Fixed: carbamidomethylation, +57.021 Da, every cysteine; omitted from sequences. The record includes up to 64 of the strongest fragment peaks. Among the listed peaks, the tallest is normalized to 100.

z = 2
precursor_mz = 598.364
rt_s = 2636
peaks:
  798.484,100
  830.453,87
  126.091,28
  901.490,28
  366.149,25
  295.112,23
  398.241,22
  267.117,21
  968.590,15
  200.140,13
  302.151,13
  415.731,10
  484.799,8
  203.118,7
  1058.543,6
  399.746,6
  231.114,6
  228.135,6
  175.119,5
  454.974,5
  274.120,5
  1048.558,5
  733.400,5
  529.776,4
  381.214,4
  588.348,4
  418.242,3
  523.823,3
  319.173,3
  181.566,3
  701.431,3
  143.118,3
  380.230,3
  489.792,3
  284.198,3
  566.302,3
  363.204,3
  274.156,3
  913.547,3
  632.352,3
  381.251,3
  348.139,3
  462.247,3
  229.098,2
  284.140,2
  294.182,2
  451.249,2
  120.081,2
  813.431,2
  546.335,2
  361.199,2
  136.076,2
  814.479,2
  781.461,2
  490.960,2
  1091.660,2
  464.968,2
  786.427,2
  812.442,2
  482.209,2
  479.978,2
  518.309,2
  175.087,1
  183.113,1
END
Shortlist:
1. NLK[Acetyl]PLK[Acetyl]VGSR [90%]
Elemental formula: C53H94N16O15
Calculated monoisotopic mass: 1194.7085 Da
Cleavages seen: 7 of 9
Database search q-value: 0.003
Protein match: ATP-dependent RNA helicase DBP10 (DBP10, Q12389)
Location: 882-891
Labelled peaks:
K(ac)-NH3 immonium 126.091
K(ac) immonium 143.118
y(1) 175.119
a(2) 200.140
b(2) 228.135
y(3) 319.173
b(3)-H2O 380.230
b(3)-NH3 381.214
internal LK[Acetyl]P 381.251
b(3) 398.241
y(7)^2 399.746
y(4) 418.242
y(8)^2 484.799
y(5) 588.348
y(6) 701.431
y(7)-NH3 781.461
y(7) 798.484
y(8) 968.590

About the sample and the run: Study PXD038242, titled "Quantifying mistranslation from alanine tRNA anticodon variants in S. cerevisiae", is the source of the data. The biological material was derived from Saccharomyces cerevisiae. Sample conditions: material: cells; medium: medium lacking leucine and uracil. Digested with trypsin. The instrument was Orbitrap Eclipse, and the fragmentation method was HCD.